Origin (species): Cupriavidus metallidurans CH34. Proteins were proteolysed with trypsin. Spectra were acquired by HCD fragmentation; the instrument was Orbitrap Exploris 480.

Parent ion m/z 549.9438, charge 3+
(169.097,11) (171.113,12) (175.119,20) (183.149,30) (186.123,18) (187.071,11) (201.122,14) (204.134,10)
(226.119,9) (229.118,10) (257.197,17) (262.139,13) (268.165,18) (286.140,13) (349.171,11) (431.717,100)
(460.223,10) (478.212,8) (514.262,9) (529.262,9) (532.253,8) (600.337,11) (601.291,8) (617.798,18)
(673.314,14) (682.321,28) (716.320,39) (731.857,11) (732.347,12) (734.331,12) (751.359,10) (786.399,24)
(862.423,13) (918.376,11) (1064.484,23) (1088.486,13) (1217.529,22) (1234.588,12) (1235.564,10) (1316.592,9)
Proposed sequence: K(+57.02)VEGISDIRDESDK 60% or (+57.02)-KVEGISDIRDESDK 30%
The doubt is over which residue is modified.
From protein: DNA gyrase subunit A (gyrA, Q1LQH7)
Protein's organism: Cupriavidus metallidurans
Peak assignments (first sequence): y2 262.139, y3 349.171, y4 478.212, y7 862.423, y7++ 431.717, y9 1064.484, y11 1234.588, y11++ 617.798, y12++ 682.321, y13++ 731.857, b7 786.399, b13++ 751.359, y12-H2O++ 673.314, b2-NH3 268.165, a2 257.197, int. GI 171.113, int. EG 187.071, int. IS 201.122, int. VE 229.118, int. VEG 286.140, int. IRDE 514.262